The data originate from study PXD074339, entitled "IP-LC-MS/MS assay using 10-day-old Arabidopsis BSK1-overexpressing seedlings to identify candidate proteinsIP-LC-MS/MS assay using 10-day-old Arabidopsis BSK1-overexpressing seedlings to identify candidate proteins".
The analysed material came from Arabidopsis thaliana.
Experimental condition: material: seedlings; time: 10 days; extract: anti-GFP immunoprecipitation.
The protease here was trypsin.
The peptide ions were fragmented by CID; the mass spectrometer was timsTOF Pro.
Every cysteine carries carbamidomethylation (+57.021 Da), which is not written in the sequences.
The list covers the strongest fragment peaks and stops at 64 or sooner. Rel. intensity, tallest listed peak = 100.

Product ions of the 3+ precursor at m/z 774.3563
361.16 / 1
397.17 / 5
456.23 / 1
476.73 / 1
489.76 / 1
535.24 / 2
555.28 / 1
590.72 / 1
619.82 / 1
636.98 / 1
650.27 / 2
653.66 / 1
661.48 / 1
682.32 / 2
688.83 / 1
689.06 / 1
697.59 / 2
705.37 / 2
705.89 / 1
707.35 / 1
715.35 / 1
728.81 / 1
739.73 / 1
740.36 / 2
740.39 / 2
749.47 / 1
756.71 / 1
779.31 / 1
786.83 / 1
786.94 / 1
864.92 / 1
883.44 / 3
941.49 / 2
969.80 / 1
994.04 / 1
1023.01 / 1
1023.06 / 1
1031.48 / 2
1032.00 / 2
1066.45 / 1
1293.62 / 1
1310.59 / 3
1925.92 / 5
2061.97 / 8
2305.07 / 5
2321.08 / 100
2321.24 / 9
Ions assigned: 535.24 y_4, 650.27 y_5 +D, 779.31 y_6 +E, 1066.45 y_9 +SSL, 1310.59 y_11 +PF, 2061.97 y_17, 1031.48 y_17 2+, 397.17 b_3 +VCH, 883.44 b_7, 715.35 b_12 2+, 2321.08 prec
Top candidate: VCHPNFKQPFSSLEDACER
How sure: good, 90%
Calculated mass: 2320.0365 Da
Mass error: +4.6 ppm
Explained intensity: 67%